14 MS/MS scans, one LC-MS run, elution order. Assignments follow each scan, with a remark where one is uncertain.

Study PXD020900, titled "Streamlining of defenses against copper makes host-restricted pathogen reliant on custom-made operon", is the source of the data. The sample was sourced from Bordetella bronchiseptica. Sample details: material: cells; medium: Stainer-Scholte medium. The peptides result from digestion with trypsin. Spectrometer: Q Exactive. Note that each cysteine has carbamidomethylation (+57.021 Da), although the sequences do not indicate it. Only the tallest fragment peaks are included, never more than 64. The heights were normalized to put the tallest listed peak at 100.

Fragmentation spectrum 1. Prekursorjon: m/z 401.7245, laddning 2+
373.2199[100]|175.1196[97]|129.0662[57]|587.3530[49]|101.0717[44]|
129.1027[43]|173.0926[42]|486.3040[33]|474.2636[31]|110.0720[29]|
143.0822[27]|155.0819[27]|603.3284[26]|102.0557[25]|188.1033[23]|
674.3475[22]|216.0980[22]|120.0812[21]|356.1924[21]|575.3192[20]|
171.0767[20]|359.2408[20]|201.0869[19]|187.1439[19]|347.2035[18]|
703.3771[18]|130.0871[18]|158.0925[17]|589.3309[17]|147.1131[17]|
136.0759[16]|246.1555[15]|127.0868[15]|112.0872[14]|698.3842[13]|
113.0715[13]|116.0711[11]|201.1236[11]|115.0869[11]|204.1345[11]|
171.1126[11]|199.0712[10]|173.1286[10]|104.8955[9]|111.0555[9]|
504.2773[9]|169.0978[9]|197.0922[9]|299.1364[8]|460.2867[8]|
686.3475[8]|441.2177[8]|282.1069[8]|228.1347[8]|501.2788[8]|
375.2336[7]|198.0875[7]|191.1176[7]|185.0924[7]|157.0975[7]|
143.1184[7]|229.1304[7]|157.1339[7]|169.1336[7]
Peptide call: AGVAVTER
ID confidence: 40%
Alternatives: NTTIPTR, 20%
The evidence is split between these peptides.
Neutral mass: 801.434 Da
Assignments for the leading candidate:
  101.0717 a2
  102.0557 imm E
  111.0555 b2-H2O
  112.0872 imm R-NH3
  129.0662 b2
  158.0925 y1-NH3
  175.1196 y1
  228.1347 b3
  504.2773 y4
  575.3192 y5

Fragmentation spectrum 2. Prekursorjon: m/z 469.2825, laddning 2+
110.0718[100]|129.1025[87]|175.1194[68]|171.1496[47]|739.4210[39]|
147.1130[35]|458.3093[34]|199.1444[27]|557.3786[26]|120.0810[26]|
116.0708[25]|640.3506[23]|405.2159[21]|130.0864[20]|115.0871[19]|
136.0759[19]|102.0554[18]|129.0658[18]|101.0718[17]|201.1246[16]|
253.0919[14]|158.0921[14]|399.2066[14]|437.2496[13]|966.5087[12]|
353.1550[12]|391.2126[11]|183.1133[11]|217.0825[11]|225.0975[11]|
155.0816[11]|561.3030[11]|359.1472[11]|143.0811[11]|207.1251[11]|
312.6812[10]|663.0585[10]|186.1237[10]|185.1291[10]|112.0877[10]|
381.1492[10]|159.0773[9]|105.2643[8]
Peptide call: VVVGIAHSR
ID confidence: 60%
Neutral mass: 936.550 Da
Assignments:
  110.0718 imm H
  112.0877 imm R-NH3
  158.0921 y1-NH3
  171.1496 a2
  175.1194 y1
  199.1444 b2
  399.2066 y3
  640.3506 y6
  739.4210 y7

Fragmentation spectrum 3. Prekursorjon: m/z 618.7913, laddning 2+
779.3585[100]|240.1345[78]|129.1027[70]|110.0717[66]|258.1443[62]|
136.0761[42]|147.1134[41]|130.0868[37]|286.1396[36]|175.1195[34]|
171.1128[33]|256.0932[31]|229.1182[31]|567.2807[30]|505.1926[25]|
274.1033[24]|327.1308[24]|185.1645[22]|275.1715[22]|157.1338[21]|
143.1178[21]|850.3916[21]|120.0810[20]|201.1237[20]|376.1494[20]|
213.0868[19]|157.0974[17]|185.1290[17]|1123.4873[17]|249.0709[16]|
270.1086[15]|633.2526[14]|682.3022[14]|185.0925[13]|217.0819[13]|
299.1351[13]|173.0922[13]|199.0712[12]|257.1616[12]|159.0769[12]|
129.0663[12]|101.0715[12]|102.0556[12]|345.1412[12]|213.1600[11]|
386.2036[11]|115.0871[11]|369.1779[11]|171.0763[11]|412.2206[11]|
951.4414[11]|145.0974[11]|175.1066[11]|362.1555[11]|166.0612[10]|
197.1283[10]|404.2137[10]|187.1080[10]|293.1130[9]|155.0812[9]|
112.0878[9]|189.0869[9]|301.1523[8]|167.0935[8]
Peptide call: no reliable match
Neutral mass: 1235.568 Da

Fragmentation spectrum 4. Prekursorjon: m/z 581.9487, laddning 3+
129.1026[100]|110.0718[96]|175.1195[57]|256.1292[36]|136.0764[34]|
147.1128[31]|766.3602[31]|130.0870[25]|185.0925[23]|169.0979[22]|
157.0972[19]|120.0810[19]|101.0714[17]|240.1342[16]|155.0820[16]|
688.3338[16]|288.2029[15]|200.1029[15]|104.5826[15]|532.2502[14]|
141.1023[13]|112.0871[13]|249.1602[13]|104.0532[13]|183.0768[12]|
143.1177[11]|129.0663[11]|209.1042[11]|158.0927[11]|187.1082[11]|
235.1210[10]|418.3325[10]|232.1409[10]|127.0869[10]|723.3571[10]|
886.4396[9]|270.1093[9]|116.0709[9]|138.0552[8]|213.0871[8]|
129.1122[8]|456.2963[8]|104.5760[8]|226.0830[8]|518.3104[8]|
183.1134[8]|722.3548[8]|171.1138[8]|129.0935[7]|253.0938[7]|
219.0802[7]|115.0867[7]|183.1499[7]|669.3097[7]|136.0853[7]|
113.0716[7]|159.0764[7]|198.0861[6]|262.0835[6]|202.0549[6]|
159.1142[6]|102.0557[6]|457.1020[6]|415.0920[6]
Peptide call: unassigned
Neutral mass: 1742.824 Da

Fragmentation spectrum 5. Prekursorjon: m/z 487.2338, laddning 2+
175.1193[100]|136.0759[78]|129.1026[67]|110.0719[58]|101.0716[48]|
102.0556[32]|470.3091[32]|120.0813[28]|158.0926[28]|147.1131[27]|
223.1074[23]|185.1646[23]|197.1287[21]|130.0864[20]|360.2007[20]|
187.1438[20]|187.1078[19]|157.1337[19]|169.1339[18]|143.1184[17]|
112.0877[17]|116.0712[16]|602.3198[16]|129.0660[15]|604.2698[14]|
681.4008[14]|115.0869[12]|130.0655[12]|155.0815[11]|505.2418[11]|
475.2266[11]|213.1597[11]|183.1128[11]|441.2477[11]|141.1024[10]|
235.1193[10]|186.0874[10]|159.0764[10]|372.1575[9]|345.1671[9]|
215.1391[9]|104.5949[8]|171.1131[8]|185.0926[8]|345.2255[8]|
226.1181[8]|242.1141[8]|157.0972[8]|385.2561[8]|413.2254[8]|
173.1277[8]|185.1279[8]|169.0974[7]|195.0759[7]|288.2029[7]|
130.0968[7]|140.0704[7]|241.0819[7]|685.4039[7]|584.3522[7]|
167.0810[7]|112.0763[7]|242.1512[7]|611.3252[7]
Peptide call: unassigned
Neutral mass: 972.453 Da

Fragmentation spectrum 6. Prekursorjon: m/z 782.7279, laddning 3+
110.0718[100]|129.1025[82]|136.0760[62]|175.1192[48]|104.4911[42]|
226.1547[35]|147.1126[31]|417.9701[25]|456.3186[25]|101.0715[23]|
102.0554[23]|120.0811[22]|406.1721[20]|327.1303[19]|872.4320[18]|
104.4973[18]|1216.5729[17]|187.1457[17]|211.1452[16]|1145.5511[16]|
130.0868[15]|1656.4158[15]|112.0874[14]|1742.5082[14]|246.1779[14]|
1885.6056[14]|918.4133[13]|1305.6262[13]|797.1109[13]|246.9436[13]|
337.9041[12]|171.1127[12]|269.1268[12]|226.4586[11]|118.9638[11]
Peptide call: KPTIGTSGPPGHANLEEDQLER
ID confidence: 60%
Neutral mass: 2345.162 Da
Assignments:
  101.0715 imm Q
  102.0554 imm E
  110.0718 imm H
  112.0874 imm R-NH3
  175.1192 y1
  226.1547 b2
  918.4133 y7
  1145.5511 y9
  1216.5729 y10

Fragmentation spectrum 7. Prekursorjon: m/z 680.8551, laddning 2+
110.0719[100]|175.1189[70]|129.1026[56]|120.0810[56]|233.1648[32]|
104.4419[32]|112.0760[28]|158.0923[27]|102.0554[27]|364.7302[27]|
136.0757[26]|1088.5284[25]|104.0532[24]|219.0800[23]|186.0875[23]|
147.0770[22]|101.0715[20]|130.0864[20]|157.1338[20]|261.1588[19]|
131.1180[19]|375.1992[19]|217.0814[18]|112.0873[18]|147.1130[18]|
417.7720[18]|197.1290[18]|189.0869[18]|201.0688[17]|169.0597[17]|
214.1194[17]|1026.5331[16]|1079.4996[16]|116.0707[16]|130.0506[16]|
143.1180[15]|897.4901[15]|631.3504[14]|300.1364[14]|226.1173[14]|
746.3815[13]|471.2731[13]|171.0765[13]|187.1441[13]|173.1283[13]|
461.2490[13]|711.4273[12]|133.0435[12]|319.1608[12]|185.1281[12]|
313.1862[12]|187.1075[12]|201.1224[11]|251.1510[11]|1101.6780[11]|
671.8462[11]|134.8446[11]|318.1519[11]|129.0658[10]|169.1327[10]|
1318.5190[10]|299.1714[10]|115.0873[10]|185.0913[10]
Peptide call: no reliable match
Neutral mass: 1359.696 Da

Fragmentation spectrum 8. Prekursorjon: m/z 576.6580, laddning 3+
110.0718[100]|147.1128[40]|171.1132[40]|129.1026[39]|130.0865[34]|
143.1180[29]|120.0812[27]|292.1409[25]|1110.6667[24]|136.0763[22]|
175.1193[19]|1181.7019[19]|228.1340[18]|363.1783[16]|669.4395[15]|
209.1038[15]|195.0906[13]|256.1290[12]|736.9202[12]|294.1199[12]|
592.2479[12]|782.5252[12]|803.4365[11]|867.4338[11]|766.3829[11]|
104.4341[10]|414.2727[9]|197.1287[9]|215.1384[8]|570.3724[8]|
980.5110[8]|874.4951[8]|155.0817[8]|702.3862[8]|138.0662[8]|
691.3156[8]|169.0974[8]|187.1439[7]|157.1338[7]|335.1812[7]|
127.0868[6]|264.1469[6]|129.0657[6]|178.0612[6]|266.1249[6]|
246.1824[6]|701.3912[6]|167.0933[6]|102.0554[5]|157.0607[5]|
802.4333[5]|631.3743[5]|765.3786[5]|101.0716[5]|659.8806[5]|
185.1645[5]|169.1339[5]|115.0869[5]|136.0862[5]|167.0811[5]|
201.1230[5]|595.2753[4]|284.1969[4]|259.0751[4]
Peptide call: none found
Neutral mass: 1726.952 Da

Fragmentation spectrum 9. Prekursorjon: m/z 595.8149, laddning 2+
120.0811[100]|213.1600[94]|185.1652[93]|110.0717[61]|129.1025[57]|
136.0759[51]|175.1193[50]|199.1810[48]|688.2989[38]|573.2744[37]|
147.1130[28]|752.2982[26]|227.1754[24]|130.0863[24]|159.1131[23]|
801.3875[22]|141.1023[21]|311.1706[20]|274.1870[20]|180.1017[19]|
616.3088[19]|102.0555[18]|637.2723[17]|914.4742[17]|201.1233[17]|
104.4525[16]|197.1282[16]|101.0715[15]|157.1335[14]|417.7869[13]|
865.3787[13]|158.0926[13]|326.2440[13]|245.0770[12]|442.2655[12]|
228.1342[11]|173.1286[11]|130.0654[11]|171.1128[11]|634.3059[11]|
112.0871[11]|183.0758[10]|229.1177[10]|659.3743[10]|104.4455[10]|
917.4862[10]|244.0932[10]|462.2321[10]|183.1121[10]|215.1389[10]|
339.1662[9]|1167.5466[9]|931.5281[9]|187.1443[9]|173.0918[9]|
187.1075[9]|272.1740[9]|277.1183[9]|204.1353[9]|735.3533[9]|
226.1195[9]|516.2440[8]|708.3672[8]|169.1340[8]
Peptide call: VLLLDGSGNM[Oxidation]R
ID confidence: 80%
Neutral mass: 1189.615 Da
Assignments:
  112.0871 imm R-NH3
  158.0926 y1-NH3
  175.1193 y1
  185.1652 a2
  213.1600 b2
  326.2440 b3
  573.2744 y6-CH4SO
  637.2723 y6
  688.2989 y7-CH4SO
  752.2982 y7
  801.3875 y8-CH4SO
  865.3787 y8
  914.4742 y9-CH4SO

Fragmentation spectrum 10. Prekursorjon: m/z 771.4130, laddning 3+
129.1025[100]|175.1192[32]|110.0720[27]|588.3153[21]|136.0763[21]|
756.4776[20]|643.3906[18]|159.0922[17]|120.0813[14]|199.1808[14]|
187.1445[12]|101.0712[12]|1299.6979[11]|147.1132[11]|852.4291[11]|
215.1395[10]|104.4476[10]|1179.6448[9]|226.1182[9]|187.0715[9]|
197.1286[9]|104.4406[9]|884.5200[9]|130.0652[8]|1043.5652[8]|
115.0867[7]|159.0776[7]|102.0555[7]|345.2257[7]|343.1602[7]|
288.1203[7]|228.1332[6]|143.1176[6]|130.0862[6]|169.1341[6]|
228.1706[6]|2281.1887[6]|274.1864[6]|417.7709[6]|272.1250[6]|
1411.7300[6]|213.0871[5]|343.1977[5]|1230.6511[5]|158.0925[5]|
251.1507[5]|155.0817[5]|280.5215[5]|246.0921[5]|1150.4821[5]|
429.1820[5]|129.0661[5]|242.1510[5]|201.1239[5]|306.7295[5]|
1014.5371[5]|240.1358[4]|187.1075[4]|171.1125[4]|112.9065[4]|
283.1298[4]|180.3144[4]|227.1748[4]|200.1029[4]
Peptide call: VKDAATGEIQGDDKQIGAAVGIR
ID confidence: 90%
Molecular formula: C97H166N30O35
Protein's organism: Bordetella bronchiseptica
Neutral mass: 2311.217 Da
Residues the ladder does not order: V1-K2, A4-Q10, G11-K14, G17-V20, G21-I22
Assignments:
  101.0712 imm Q
  102.0555 imm E
  158.0925 y1-NH3
  175.1192 y1
  228.1706 b2
  343.1977 b3
  345.2257 y3
  643.3906 y7
  756.4776 y8
  884.5200 y9
  1299.6979 y13

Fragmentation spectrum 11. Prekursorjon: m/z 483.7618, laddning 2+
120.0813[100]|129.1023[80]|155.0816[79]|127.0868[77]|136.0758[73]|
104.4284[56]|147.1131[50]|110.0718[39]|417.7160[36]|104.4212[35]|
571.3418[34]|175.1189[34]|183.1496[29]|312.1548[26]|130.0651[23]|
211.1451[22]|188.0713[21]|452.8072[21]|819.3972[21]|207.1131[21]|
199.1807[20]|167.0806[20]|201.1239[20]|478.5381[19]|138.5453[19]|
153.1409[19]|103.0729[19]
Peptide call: unknown
Neutral mass: 965.509 Da

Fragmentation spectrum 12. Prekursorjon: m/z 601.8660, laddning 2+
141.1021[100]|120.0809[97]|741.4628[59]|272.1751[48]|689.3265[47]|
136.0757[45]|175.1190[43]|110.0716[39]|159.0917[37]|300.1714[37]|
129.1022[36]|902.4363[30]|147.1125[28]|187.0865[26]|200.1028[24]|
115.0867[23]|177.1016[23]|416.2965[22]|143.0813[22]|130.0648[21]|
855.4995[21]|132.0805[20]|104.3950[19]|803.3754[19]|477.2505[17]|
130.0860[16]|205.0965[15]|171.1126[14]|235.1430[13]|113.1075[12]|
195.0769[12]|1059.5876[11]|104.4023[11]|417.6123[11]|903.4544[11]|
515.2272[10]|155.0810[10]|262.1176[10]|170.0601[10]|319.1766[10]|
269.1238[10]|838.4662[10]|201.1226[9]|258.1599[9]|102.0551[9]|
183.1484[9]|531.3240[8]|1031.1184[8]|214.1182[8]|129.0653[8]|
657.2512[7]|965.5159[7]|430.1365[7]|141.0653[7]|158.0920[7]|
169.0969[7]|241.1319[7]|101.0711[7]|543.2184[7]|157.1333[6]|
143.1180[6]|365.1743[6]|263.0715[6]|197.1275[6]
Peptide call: unassigned
Neutral mass: 1201.717 Da

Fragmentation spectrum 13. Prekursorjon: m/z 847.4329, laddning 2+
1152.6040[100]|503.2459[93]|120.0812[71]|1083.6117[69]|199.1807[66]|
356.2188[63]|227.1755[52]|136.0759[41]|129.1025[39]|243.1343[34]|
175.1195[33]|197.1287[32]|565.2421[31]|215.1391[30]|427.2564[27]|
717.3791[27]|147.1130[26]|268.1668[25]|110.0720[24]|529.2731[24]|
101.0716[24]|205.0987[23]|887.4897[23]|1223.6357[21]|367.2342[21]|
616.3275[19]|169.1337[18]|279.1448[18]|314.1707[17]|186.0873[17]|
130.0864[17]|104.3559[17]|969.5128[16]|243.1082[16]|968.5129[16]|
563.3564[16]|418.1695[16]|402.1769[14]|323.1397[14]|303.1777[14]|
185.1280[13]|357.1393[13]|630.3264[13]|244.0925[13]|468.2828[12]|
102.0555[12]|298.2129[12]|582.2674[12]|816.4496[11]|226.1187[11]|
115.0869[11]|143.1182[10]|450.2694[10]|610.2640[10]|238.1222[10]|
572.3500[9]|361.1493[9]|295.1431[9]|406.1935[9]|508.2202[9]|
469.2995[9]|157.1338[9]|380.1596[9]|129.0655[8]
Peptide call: no reliable match
Neutral mass: 1692.851 Da

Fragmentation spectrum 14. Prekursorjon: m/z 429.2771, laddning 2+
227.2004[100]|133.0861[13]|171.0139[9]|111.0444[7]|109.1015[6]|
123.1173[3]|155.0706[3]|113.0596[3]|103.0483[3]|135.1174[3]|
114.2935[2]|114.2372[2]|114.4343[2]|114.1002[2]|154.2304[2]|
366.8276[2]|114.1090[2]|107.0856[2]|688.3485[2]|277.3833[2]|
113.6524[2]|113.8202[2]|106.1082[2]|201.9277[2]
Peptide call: unknown
Neutral mass: 856.540 Da